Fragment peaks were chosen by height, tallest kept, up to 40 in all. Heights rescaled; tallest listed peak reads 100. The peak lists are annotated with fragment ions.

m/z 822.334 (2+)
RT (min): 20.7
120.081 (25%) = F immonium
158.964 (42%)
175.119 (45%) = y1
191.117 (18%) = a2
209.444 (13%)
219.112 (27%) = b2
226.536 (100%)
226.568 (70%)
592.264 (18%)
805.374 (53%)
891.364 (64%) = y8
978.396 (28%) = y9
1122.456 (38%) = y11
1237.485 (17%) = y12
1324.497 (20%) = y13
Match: FATSDGSSPAC(cam)DTGDR
Confidence: probable, 90%
Modifications: carbamidomethylation on C11; Calculated monoisotopic mass: 1642.6529 Da; Cleavages seen: 7 of 15; Source protein: Alpha-amylase (FOMPIDRAFT_144421, S8DMF8); Measured neutral mass: 1642.653 Da; Order taken from the database: F1-A2, G6-S7, P9-D15

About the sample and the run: The sample was obtained from Fomitopsis pinicola. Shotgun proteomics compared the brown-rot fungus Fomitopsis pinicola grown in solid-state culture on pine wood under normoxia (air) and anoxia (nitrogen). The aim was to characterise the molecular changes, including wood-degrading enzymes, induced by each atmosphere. The enzyme used for digestion was trypsin. Instrument = Orbitrap Exploris 480.